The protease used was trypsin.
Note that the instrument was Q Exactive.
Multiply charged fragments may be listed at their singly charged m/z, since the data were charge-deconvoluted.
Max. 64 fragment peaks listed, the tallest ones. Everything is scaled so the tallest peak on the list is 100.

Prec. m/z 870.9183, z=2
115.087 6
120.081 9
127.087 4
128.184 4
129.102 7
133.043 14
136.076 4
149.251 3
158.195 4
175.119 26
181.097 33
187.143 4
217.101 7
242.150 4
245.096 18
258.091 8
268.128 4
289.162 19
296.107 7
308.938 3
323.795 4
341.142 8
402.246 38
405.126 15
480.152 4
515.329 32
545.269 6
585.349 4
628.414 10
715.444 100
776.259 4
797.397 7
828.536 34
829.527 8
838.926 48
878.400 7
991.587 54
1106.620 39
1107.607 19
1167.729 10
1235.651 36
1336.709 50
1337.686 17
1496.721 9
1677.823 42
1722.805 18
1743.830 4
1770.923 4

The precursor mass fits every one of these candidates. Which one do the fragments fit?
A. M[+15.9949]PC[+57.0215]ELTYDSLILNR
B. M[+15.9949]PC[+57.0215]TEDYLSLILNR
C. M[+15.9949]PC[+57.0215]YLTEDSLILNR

B (M[+15.9949]PC[+57.0215]TEDYLSLILNR).

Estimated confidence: confident
Peak labels: 133.04 = Imm-C(cam), 136.08 = Imm-Y, 175.12 = y1, 181.10 = b2-CH4SO, 217.10 = a2, 245.10 = b2, 258.09 = int PC[+57.0215], 289.16 = y2, 402.25 = y3, 405.13 = b3, 515.33 = y4, 628.41 = y5, 715.44 = y6, 797.40 = y13^2, 828.54 = y7, 991.59 = y8, 1106.62 = y9, 1235.65 = y10, 1336.71 = y11, 1496.72 = y12